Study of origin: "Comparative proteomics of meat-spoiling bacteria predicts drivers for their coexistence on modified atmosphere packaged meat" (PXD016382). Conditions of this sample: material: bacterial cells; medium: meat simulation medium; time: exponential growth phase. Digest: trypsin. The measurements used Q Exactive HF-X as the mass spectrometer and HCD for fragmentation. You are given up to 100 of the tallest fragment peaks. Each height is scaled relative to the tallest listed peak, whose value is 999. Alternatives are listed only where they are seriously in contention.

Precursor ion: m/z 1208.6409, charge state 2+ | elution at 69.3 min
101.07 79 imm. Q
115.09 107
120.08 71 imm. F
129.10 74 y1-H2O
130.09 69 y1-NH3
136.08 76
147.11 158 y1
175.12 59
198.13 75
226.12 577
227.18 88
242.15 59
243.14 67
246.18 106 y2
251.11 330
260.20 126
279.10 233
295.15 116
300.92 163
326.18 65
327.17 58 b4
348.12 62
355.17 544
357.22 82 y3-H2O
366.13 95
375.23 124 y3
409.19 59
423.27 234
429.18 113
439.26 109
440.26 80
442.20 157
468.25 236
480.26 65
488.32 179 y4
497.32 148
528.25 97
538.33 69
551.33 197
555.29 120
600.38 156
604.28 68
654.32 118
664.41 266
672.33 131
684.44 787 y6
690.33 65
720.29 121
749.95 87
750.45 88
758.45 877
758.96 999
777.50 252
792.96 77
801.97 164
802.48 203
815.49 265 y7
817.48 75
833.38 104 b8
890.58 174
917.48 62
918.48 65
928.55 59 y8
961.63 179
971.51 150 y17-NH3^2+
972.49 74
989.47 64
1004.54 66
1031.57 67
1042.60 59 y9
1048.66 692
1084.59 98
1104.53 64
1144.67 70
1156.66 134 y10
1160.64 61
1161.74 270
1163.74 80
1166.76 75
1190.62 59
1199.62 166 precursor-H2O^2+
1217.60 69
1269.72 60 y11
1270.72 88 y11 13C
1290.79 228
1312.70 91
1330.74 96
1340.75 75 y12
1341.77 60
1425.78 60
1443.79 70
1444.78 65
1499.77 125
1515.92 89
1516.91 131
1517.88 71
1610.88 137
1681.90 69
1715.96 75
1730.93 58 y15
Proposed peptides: {"GTPAMEVFDQAINNIMPVLEVK": "99%"}
Modifications: none
Elemental formula: C107H174N26O33S2
Precursor mass error: +20.5 ppm
Bonds covered: 14 of 21
Species: Brochothrix thermosphacta
Observed mass: 2415.267 Da
Termini: one end was not made by the enzyme
Stretches of unproven order: G1-A4, M5-V7, D9-Q10, P17-V18